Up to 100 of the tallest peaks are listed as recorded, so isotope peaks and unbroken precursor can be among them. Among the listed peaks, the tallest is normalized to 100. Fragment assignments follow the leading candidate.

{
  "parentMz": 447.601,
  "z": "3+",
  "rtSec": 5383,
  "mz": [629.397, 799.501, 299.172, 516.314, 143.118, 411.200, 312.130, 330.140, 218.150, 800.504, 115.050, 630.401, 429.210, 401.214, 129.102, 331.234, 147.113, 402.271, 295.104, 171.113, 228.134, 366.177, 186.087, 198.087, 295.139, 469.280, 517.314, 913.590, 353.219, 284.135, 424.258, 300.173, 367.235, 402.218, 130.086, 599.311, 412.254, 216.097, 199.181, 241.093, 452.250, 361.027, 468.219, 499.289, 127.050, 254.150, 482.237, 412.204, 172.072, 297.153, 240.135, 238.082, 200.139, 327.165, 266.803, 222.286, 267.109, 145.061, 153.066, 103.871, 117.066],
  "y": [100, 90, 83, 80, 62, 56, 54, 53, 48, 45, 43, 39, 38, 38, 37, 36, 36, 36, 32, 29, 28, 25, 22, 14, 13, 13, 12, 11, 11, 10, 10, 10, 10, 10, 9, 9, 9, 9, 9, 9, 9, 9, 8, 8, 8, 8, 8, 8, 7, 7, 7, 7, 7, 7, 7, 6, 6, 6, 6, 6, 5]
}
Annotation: b2 at 115.050, GS-CO internal at 117.066, GS-H2O internal at 127.050, y1-H2O at 129.102, y1-NH3 at 130.086, AV-CO internal at 143.118, GS internal at 145.061, y1 at 147.113, AV internal at 171.113, b3 at 172.072, NA internal at 186.087, GSA-H2O internal at 198.087, y2-H2O at 200.139, GSA internal at 216.097, y2 at 218.150, LN internal at 228.134, b4-H2O at 241.093, LNA internal at 299.172, LNA internal M+1 at 300.173, b5-H2O at 312.130, b5 at 330.140, y3 at 331.234, a6 at 401.214, a6 M+1 at 402.218, y4 at 402.271, b6-H2O at 411.200, b6-H2O M+1 at 412.204, LLNA internal at 412.254, b6 at 429.210, y5-NH3 at 499.289, y5 at 516.314, y5 M+1 at 517.314, b8 at 599.311, y6 at 629.397, y6 M+1 at 630.401, y8 at 799.501, y8 M+1 at 800.504
Sequences that fit: {"GGGSAVIGLLNALAK": "high, 99%"}
Mods: none | Monoisotopic mass: 1339.7823 Da | Share of listed intensity explained: 83% | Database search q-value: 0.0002

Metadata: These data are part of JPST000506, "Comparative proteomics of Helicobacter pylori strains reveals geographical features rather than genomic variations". Recorded for this sample: organism: Helicobacter pylori. The digest was prepared with trypsin.